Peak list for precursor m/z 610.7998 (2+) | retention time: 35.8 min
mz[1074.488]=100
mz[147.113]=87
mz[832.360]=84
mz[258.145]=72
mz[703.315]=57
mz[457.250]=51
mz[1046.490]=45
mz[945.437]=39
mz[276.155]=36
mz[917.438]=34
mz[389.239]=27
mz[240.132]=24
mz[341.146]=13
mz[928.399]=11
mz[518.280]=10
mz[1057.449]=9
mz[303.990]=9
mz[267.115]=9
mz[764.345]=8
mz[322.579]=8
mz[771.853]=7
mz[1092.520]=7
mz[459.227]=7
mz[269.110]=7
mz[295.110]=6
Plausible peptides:
* RKGDMDELEK (prob. 0.99)
Matched intensity: 82%
Species: Homo sapiens
Labelled peaks: 147.113 [y(1)] | 258.145 [y(2)-H2O] | 276.155 [y(2)] | 389.239 [y(3)] | 457.250 [b(4)] | 518.280 [y(4)] | 703.315 [b(6)] | 764.345 [y(6)] | 832.360 [b(7)] | 945.437 [b(8)] | 1046.490 [y(9)-H2O] | 1057.449 [b(9)-NH3] | 1074.488 [b(9)]

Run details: The sample analysed here came from Homo sapiens. The sample: material: primary meningeal cells; extract: tryptic digest, total proteome. Proteins were subjected to digestion with trypsin. Instrument | Q Exactive HF.